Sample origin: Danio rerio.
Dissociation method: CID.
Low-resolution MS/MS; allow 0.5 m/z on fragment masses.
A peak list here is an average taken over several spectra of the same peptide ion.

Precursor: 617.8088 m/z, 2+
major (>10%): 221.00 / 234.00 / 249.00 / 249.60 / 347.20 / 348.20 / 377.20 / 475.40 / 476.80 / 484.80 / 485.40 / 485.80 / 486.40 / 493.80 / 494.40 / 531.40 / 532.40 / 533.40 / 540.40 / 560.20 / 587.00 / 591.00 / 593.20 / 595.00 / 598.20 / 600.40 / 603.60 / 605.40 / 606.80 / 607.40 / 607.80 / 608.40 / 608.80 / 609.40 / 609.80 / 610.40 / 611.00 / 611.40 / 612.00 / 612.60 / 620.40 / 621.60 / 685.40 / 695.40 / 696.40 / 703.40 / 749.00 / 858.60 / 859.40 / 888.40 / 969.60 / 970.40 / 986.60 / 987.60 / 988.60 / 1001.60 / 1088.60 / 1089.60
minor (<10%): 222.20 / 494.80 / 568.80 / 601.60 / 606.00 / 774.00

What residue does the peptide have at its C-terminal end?
Lysine, written K.

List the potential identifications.
TFQYYGQLSK
Match probability: 99%

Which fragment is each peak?
221.00 = a(2) | 347.20 = y(3) | 377.20 = b(3) | 475.40 = y(4) | 493.80 = y(8)++ | 532.40 = y(5) | 533.40 = y(5) iso1 | 540.40 = b(4) | 608.80 = prec-H2O++ | 685.40 = b(5)-H2O | 695.40 = y(6) | 696.40 = y(6) iso1 | 703.40 = b(5) | 858.60 = y(7) | 859.40 = y(7) iso1 | 888.40 = b(7) | 986.60 = y(8) | 987.60 = y(8) iso1 | 1001.60 = b(8) | 1088.60 = b(9) | 1089.60 = b(9) iso1

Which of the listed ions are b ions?
b3, b4, b5, b7, b8 and b9.

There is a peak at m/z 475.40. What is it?
The signal at m/z 475.40 corresponds to y(4), namely the last 4 residues (QLSK), charge 1+.

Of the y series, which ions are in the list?
y3, y4, y5, y6, y7 and y8.